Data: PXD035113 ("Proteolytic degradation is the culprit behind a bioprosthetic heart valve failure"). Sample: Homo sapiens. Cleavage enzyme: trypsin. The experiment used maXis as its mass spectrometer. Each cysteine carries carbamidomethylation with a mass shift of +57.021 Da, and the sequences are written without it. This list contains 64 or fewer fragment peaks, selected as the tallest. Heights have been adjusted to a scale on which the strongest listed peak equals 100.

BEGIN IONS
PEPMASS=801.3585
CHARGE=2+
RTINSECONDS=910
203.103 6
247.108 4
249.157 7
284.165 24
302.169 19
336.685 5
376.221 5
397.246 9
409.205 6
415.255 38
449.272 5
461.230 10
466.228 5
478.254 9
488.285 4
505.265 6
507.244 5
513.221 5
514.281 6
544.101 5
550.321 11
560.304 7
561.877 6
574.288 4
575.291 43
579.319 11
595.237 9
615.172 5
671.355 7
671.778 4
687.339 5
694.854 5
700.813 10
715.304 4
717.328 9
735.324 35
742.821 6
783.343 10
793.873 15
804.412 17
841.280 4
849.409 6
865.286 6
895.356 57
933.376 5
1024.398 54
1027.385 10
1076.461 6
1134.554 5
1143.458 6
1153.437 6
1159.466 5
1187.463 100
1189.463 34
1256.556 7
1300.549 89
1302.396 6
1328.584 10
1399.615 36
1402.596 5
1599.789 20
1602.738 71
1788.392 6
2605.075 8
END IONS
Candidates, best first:
1) RNVDNNPGCLCVPS | 65%
2) RNVDNNPGCCLVPS | 25%
Observed mass: 1600.702 Da
Labelled peaks under the best match: 203.103 -> y2+, 284.165 -> y3-H2O+, 302.169 -> y3+, 575.291 -> y5+, 735.324 -> y6+, 849.409 -> b8-H2O+, 1300.549 -> b11+, 1399.615 -> b12+